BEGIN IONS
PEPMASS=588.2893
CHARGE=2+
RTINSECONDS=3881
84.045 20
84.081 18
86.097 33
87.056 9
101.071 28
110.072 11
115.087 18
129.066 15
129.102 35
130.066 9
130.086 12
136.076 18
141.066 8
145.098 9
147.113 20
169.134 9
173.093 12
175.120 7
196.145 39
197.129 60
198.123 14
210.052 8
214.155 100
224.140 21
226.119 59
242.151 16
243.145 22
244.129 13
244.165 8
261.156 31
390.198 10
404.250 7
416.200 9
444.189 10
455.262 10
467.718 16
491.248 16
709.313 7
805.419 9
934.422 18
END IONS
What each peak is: 147.113: y1 +K; 261.156: y2 +N; 390.198: y3 +E; 491.248: y4 +T; 709.313: y5 +W[+31.9898]; 934.422: y7 +PQ; 467.718: y7 2+; 242.151: b2 +QL; 129.102: y1-H2O; 130.086: y1-NH3; 243.145: y2-H2O; 244.129: y2-NH3; 224.140: b2-H2O; 101.071: a1; 214.155: a2; 198.123: int(PQ-CO); 226.119: int(PQ); 444.189: int(PQW[+31.9898]); 84.045: imm(E-H2O); 84.081: imm(K-NH3); 86.097: imm(L/I); 87.056: imm(N)
Candidate sequences:
* QLPQW[+31.9898]TENK [strong, 90%]
Precursor mass error: +1.9 ppm | Explained intensity: 67% | Cleavages seen: 6 of 8 | Species: Caenorhabditis elegans | Neutral mass: 1174.564 Da

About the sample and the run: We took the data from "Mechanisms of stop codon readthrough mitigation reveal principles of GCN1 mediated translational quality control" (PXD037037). Species in the dataset: Caenorhabditis elegans and Homo sapiens. Peptides were generated by digestion with trypsin. The peptide ions were fragmented by HCD; the mass spectrometer was Q Exactive HF.